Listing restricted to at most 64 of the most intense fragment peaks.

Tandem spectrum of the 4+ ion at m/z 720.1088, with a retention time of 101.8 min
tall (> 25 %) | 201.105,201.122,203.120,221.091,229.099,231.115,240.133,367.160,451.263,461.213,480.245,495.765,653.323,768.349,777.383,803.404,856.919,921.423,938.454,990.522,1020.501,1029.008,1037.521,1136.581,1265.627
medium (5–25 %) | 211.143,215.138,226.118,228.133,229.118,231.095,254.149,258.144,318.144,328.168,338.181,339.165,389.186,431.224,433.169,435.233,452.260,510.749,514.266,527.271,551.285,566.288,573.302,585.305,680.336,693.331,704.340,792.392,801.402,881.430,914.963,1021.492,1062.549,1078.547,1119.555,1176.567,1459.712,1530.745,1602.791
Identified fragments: 338.181 is y(2) | 451.263 is y(3) | 566.288 is y(4) | 653.323 is y(5) | 768.349 is y(6) | 881.430 is y(7) | 938.454 is y(8) | 1037.521 is y(9) | 1136.581 is y(10) | 1265.627 is y(11) | 1459.712 is y(13) | 1530.745 is y(14) | 801.402 is y(15)(2+) | 914.963 is y(17)(2+) | 1029.008 is y(19)(2+) | 1078.547 is y(20)(2+) | 221.091 is b(2) | 921.423 is y(8)-NH3 | 461.213 is y(8)-NH3(2+) | 1020.501 is y(9)-NH3 | 510.749 is y(9)-NH3(2+) | 1119.555 is y(10)-NH3 | 693.331 is y(12)-NH3(2+) | 792.392 is y(15)-H2O(2+) | 856.919 is y(16)-NH3(2+) | 573.302 is b(6)-H2O | 704.340 is b(7)-H2O | 803.404 is b(8)-H2O | 201.105 is internal PM-CO | 201.122 is internal TV | 203.120 is internal VM-CO | 228.133 is internal VQ | 229.099 is internal PM | 229.118 is internal EV | 231.115 is internal VM | 240.133 is internal GTV-H2O | 258.144 is internal GTV | 328.168 is internal MVP | 389.186 is internal GTVM
First choice: GYIGTVMVPMVQAAGHEVVGLDSDLYR
Confidence: 99%
PTMs: none; Elemental formula: C127H201N33O39S2; Monoisotopic mass: 2876.4201 Da; Precursor error: -4.9 ppm; Intensity explained: 72%; Cleavages seen: 17 of 26; Protein: NAD-dependent epimerase/dehydratase (NITMOv2_3409, A0A0K2GFS2)

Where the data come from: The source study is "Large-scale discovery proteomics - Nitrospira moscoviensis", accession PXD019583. Biological source: Nitrospira moscoviensis. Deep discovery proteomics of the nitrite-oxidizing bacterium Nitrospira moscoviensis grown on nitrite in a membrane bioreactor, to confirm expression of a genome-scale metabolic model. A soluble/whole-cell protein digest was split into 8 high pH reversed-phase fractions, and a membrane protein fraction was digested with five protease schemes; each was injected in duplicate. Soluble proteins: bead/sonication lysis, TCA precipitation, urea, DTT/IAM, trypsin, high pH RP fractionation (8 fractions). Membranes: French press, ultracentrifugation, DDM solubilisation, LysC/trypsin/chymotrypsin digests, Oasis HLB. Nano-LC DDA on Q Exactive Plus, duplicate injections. Conditions of this sample: run type: fraction series; strain: M-1; genome: NZ_CP011801.1; material: cells; medium: NOB mineral salts medium with nitrite; setting: membrane bioreactor, steady state; extract: soluble protein fraction, high pH reversed-phase fractionated; fraction: high pH fraction 6. Digestion enzyme: trypsin.